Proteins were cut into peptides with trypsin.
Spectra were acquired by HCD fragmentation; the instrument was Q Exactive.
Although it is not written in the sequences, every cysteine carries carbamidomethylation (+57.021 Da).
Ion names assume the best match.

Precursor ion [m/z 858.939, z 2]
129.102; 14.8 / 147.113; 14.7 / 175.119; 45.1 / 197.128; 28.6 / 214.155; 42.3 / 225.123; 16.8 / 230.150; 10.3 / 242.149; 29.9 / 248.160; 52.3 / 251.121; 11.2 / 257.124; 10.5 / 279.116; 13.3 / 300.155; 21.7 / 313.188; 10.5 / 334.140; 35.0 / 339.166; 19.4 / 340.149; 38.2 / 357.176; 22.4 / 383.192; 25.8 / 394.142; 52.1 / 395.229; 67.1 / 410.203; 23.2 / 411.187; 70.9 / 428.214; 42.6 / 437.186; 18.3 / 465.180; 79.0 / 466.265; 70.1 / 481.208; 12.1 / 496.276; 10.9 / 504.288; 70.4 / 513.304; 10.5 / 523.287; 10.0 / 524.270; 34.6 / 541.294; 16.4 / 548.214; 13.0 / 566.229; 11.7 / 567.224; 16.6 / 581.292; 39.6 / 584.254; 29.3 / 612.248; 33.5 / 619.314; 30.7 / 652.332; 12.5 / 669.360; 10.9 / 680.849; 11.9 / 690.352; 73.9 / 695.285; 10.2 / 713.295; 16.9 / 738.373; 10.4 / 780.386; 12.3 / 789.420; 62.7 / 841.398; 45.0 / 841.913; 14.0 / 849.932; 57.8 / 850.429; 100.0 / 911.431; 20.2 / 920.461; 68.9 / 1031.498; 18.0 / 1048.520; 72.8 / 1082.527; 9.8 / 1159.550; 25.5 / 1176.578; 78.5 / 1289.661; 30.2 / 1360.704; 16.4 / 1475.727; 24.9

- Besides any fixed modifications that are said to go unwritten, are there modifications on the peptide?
  None to report.

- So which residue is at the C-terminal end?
  It is arginine (R).

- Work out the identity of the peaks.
  175.119 y1 +R, 504.288 y4 +SNK, 619.314 y5 +D, 690.352 y6 +A, 789.420 y7 +V, 920.461 y8 +M, 1048.520 y9 +Q, 1176.578 y10 +Q, 1289.661 y11 +L, 1360.704 y12 +A, 680.849 y12^2+, 1475.727 y13 +D, 738.373 y13^2+, 242.149 b2 +QL, 357.176 b3 +D, 428.214 b4 +A, 541.294 b5 +L, 669.360 b6 +Q, 1031.498 y9-NH3, 1159.550 y10-NH3, 225.123 b2-NH3, 339.166 b3-H2O, 340.149 b3-NH3, 410.203 b4-H2O, 411.187 b4-NH3, 523.287 b5-H2O, 524.270 b5-NH3, 652.332 b6-NH3, 780.386 b7-NH3, 911.431 b8-NH3, 214.155 a2, 513.304 a5, 849.932 p-H2O^2+, 850.429 p-NH3^2+, 257.124 int(QQ), 300.155 int(LDA), 313.188 int(ALQ)

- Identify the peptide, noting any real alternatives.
  QLDALQQMVADSNKR
Confidence: 99%